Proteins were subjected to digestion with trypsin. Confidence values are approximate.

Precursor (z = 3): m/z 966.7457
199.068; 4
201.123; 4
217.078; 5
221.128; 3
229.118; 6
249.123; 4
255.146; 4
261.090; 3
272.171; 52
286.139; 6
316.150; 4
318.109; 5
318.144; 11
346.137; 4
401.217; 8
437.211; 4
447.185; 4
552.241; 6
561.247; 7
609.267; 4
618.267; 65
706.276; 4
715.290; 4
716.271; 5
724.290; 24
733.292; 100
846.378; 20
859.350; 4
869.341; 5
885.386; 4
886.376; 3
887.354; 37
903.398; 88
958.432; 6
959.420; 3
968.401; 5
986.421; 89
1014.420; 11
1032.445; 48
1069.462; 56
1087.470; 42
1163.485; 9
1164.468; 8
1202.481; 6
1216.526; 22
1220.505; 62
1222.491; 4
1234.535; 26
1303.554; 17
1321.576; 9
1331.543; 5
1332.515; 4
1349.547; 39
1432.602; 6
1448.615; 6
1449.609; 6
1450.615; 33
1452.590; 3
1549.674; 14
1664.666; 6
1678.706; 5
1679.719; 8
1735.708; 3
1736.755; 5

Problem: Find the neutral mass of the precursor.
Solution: Multiplying (m/z − 1.00728) by 3 gives a neutral mass of 2897.215 Da.

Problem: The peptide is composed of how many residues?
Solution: A total of 26 residues.

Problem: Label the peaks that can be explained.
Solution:
m/z 272.171: y2 +PR
m/z 401.217: y3 +E
m/z 561.247: y4 +C[Carbamidomethyl]
m/z 618.267: y5 +G
m/z 733.292: y6 +N[Deamidated]
m/z 846.378: y7 +L
m/z 903.398: y8 +G
m/z 1032.445: y9 +E
m/z 1163.485: y10 +M
m/z 1220.505: y11 +G
m/z 1349.547: y12 +E
m/z 1448.615: y13 +V
m/z 437.211: b4
m/z 552.241: b5 +D
m/z 609.267: b6 +G
m/z 724.290: b7 +D
m/z 887.354: b8 +Y
m/z 986.421: b9 +V
m/z 1087.470: b10 +T
m/z 1234.535: b11 +F
m/z 1321.576: b12 +S
m/z 1450.615: b13 +E
m/z 1549.674: b14 +V
m/z 1678.706: b15 +E
m/z 255.146: y2-17
m/z 715.290: y6-18
m/z 716.271: y6-17
m/z 885.386: y8-18
m/z 886.376: y8-17
m/z 1014.420: y9-18
m/z 1202.481: y11-18
m/z 1331.543: y12-18
m/z 1332.515: y12-17
m/z 1222.491: y22-18^2
m/z 706.276: b7-18
m/z 869.341: b8-18
m/z 968.401: b9-18
m/z 1069.462: b10-18
m/z 1216.526: b11-18
m/z 1303.554: b12-18
m/z 1432.602: b13-18
m/z 958.432: a9
m/z 1449.609: parent^2
m/z 201.123: internal VT
m/z 221.128: internal TF-28
m/z 229.118: internal EV
m/z 249.123: internal TF
m/z 261.090: internal ME
m/z 286.139: internal VEG
m/z 316.150: internal SEV
m/z 318.109: internal EGM
m/z 1679.719: b15 isotope

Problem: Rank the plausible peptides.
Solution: HGLEDGDYVTFSEVEGMEGLN[Deamidated]GC[Carbamidomethyl]EPR
Certainty: 0.99

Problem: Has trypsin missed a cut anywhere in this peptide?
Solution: Missed cleavages: none.